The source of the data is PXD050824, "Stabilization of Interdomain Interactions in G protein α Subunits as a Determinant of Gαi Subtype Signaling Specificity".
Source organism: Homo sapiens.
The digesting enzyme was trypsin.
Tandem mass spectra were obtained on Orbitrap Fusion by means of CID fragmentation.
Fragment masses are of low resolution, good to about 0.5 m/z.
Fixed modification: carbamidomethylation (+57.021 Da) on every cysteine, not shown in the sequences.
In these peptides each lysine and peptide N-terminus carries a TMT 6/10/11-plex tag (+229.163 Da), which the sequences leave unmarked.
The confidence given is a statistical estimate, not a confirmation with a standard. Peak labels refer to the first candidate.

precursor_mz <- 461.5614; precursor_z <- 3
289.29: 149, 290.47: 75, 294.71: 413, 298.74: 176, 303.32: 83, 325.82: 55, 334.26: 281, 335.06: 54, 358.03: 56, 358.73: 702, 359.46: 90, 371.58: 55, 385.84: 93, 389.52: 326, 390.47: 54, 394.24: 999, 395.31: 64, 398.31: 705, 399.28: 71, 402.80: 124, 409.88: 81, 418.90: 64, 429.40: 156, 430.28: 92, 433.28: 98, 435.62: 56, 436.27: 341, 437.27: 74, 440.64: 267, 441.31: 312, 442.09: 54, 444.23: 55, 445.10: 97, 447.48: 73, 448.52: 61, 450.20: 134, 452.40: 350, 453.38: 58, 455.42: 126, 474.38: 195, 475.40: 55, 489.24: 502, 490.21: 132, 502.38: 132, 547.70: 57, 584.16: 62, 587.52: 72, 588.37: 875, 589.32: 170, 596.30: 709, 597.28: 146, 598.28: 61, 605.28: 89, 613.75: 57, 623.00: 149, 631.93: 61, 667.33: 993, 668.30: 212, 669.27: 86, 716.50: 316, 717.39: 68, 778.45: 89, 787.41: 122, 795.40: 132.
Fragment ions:
289.29	y2+
436.27	y3+
596.30	y4+
298.74	y4++
667.33	y5+
334.26	y5++
795.40	y6+
398.31	y6++
489.24	b3+
588.37	b4+
716.50	b5+
358.73	b5++
787.41	b6+
394.24	b6++
474.38	b7++
605.28	b9++
437.27	y3+ iso1
490.21	b3+ iso1
589.32	b4+ iso1
597.28	y4+ iso1
668.30	y5+ iso1
717.39	b5+ iso1
Proposed peptide: DSGVQACFNR [0.99]
Modifications: only the fixed ones; Formula: C54[13C]4H92N17[15N]O19S; Monoisotopic mass: 1381.6611 Da; Bond coverage: 7 of 9; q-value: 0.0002; Protein match: Guanine nucleotide-binding protein G(i) subunit alpha-1 (GNAI1, P63096); Species: Homo sapiens; Observed mass: 1381.662 Da; Residues whose order the peaks leave open: D1-G3